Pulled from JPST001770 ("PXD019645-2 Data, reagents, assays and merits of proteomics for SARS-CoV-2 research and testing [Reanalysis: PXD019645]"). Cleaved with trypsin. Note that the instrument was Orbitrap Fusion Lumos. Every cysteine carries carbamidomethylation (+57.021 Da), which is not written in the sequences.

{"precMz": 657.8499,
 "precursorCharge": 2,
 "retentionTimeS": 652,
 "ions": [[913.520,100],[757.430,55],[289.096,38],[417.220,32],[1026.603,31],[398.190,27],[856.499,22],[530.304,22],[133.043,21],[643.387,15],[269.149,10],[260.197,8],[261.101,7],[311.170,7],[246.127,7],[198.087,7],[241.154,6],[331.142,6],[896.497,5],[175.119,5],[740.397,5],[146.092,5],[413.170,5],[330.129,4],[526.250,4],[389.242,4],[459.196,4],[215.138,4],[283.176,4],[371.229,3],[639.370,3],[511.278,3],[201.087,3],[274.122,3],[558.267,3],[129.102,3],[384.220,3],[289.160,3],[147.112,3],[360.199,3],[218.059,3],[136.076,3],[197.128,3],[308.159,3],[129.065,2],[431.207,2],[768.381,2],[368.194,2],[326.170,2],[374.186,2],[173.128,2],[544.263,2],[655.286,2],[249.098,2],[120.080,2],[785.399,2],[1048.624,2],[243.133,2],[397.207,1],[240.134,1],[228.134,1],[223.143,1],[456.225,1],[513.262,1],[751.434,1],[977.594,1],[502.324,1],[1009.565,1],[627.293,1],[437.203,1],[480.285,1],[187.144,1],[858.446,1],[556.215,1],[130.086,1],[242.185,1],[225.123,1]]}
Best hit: AGCLGVNLIGANR, 99%
Elemental formula: C54H95N19O17S
Intensity explained: 70%
Cleavages seen: 11 of 12
Measured neutral mass: 1313.685 Da
What each peak is: 913.520 [y9] | 757.430 [y7] | 289.096 [b3] | 417.220 [y4] | 1026.603 [y10] | 856.499 [y8] | 530.304 [y5] | 133.043 [imm C(cam)] | 643.387 [y6] | 261.101 [a3] | 246.127 [int CL-CO] | 331.142 [int GCL] | 896.497 [y9-NH3] | 175.119 [y1] | 740.397 [y7-NH3] | 274.122 [int CL] | 558.267 [b6] | 384.220 [int LGVN] | 289.160 [y2] | 360.199 [y3] | 218.059 [int GC] | 129.065 [b2] | 655.286 [b7-NH3] | 785.399 [b8] | 228.134 [int NL]